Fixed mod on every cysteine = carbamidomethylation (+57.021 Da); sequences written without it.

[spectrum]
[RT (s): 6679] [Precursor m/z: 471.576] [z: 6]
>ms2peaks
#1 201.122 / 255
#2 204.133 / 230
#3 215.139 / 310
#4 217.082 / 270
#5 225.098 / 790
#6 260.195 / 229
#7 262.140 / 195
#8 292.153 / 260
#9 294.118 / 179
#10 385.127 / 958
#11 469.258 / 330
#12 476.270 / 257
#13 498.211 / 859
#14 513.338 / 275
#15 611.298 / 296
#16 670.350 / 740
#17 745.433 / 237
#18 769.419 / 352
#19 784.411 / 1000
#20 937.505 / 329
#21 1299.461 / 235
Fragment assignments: y2 +DK = 262.14, y6 = 670.35, y7 +V = 769.42, y9 +PA = 937.51, y9 2+ = 469.26, b2 +SH = 225.10, b3 +C = 385.13, b4 +L = 498.21, b5 +L = 611.30, int(VT) = 201.12, int(TL) = 215.14
Ranking:
- SHCLLVTLASHHPADFTPAVHASLDK	fairly high
Formula: C125H194N36O37S | Calculated monoisotopic mass: 2823.4126 Da | Matched intensity: 63% | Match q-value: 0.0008 | Neutral mass: 2823.412 Da | Order not fixed by the main ion series: S1-H2, V6-T17, P18-A19, H21-L24, D25-K26

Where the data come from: Digestion enzyme: trypsin. Spectra were acquired on Q Exactive Plus.